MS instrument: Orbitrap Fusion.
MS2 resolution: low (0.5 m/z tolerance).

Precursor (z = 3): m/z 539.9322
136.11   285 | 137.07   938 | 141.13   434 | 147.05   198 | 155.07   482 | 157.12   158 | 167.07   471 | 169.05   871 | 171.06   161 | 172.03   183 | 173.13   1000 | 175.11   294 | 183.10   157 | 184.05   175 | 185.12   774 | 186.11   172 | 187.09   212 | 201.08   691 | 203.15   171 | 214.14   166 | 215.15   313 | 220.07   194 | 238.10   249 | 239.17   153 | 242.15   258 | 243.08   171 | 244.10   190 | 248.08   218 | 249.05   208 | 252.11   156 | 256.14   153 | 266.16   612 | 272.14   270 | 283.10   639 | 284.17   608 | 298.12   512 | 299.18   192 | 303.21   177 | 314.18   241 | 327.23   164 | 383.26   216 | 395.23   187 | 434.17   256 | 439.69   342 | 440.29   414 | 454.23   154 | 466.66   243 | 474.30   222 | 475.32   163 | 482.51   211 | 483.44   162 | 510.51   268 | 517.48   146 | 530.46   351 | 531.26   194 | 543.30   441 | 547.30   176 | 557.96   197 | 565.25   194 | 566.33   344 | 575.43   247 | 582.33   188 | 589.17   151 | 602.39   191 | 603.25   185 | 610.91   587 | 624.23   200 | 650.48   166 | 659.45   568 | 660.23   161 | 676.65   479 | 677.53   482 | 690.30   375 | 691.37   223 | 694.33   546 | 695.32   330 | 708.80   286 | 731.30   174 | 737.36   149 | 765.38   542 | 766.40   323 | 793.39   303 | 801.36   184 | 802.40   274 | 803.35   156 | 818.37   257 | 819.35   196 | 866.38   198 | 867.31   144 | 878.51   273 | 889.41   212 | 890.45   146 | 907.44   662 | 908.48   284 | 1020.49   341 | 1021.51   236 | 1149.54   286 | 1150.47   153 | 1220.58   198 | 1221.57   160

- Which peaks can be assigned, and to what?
  137.07 = y1-H2O | 169.05 = b2-H2O | 907.44 = y7 | 283.10 = b3-H2O or y4²⁺ | 610.91 = y10²⁺ | 659.45 = y11²⁺ | 694.33 = y5 | 155.07 = y1 | 1020.49 = y8 | 793.39 = y6 | 1149.54 = y9 | 908.48 = y7 M+1 | 575.43 = y9²⁺ | 1021.51 = y8 M+1 | 187.09 = b2 | 1220.58 = y10 | 565.25 = y4 | 547.30 = y4-H2O | 1221.57 = y10 M+1 | 1150.47 = y9 M+1

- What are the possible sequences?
  1. EGNPAEINVER[+10.0083]DEK[+8.0142]: 99%

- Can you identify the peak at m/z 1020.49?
  You are looking at y8 at m/z 1020.49, which corresponds to the last 8 residues (INVERDEK), charge 1+.